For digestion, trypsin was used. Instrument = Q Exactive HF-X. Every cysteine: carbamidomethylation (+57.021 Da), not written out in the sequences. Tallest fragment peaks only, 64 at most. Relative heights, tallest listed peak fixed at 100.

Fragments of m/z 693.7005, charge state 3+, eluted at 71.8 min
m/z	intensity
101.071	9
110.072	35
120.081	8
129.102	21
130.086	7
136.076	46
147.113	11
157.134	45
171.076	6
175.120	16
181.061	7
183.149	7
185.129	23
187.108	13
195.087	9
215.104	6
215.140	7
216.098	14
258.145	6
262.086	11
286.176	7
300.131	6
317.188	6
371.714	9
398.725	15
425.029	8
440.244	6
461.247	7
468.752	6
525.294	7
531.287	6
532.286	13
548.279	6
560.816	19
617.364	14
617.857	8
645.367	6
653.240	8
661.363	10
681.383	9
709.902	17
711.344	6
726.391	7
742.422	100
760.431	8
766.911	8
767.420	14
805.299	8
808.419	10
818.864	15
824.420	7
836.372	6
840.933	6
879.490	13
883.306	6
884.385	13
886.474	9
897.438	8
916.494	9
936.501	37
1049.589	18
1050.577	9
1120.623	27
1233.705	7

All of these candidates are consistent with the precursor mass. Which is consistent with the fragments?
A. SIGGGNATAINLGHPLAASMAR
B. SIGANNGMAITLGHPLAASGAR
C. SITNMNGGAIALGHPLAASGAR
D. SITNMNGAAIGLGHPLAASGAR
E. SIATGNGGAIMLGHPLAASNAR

Option C: SITNMNGGAIALGHPLAASGAR. The b and y ion matches total 3 for A, 13 for B, 19 for C, 15 for D and 3 for E.

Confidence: 99%
Matched peaks:
- imm(H), 110.07
- internal AI-CO, 157.13
- y1, 175.12
- internal AI, 185.13
- internal GH, 195.09
- internal IT, 215.14
- internal TN, 216.10
- internal NGGA, 300.13
- y8^2+, 371.71
- y9^2+, 440.24
- y5, 461.25
- y10^2+, 468.75
- y11^2+, 525.29
- y6, 532.29
- y12^2+, 560.82
- y13^2+, 617.36
- y7, 645.37
- y15^2+, 681.38
- y16^2+, 709.90
- y8, 742.42
- y17^2+, 766.91
- y9, 879.49
- y10, 936.50
- y11, 1049.59
- y12, 1120.62
- y13, 1233.71